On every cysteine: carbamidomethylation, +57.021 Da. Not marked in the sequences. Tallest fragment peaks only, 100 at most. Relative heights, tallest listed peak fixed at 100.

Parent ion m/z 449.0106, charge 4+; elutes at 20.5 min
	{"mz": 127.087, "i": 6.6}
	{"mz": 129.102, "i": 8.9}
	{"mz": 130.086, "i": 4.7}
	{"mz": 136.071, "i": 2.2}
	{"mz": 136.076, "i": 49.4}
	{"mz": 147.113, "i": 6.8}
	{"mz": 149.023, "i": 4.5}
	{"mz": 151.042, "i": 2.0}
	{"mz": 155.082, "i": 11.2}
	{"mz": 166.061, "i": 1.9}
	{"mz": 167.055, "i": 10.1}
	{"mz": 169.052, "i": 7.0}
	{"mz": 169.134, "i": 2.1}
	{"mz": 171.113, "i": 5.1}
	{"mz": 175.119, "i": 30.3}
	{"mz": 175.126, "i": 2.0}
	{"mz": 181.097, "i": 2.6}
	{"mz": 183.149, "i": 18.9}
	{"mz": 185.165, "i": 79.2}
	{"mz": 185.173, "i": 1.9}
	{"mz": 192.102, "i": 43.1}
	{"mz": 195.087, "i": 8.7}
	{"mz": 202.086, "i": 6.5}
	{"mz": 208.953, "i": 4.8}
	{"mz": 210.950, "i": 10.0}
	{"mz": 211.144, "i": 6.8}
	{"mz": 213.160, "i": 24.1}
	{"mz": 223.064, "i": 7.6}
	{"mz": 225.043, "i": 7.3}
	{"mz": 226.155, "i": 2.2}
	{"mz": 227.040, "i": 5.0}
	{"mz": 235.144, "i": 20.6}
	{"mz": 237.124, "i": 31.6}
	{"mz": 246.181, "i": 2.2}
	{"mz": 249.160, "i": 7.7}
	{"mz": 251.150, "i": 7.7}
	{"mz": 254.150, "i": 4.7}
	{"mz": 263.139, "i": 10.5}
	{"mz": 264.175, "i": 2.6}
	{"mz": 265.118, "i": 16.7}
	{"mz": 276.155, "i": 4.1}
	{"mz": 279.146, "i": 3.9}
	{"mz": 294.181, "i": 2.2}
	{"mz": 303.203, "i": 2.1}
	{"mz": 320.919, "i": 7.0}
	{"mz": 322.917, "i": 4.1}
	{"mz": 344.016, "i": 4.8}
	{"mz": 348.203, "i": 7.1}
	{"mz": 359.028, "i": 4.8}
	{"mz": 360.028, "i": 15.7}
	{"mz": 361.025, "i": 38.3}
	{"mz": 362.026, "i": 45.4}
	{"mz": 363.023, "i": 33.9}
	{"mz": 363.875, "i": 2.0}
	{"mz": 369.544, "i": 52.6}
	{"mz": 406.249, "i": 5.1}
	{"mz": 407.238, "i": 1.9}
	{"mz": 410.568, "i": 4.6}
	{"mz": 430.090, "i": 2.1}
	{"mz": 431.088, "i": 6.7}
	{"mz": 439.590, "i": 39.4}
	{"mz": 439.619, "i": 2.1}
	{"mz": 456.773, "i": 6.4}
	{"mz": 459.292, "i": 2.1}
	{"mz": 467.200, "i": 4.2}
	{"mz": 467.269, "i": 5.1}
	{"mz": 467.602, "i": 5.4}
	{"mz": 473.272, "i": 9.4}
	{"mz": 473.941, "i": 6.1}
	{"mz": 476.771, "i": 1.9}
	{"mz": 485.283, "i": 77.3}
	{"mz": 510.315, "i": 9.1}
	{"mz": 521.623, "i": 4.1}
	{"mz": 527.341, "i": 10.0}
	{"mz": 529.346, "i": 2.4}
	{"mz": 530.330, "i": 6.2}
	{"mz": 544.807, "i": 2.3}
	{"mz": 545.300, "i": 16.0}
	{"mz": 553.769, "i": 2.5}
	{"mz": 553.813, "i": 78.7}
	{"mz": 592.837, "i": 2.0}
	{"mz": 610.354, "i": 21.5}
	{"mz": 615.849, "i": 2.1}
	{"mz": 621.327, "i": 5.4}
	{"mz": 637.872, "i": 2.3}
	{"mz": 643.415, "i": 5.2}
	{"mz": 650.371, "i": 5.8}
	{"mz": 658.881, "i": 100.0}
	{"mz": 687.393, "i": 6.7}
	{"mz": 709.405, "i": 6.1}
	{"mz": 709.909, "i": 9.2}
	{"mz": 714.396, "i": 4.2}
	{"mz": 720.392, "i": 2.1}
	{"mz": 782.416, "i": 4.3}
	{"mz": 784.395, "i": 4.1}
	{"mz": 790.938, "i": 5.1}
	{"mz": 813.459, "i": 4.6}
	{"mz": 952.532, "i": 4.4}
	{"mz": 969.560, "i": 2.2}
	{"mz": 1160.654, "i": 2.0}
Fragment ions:
y1 +R 175.12
y4 +PVR 527.34
y4^2 264.18
y7^2 +GNI 406.25
y8^2 +T 456.77
y9 +G 969.56
y9^2 485.28
y10^2 +H 553.81
y10^3 369.54
y11^2 +L 610.35
y11^3 407.24
y12^2 +P 658.88
y12^3 439.59
y13^2 +T 709.41
y13^3 473.27
y14^2 +Y 790.94
b2 +IV 213.16
y4-NH3 510.32
y9-NH3 952.53
y9-NH3^2 476.77
y10-H2O^2 544.81
y10-NH3^2 545.30
y12-NH3^2 650.37
y14-NH3^2 782.42
a2 185.17
internal PL-CO 183.15
internal HG 195.09
internal PL 211.14
internal VY-CO 235.14
internal YT-CO 237.12
internal LH 251.15
internal VY 263.14
internal YT 265.12
internal PLH 348.20
immonium Y 136.08
y13^2+i 709.91
Possible sequences:
* IVYTPLHGTGNIPVRR (confidence 0.50)
* IVYTPLHGTGNLPVRR (confidence 0.50)
I/L variants: identical fragment masses.

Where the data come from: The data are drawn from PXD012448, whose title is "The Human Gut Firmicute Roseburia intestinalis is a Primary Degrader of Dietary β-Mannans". The material is from Roseburia intestinalis L1-82. Recorded for this sample: strain: L1-82; genome: PRJNA30005; medium: YCFA with 0.5% acetylated galactoglucomannan; time: mid-exponential phase. Protease used: trypsin. The spectra come from Q Exactive, and fragmentation was by HCD.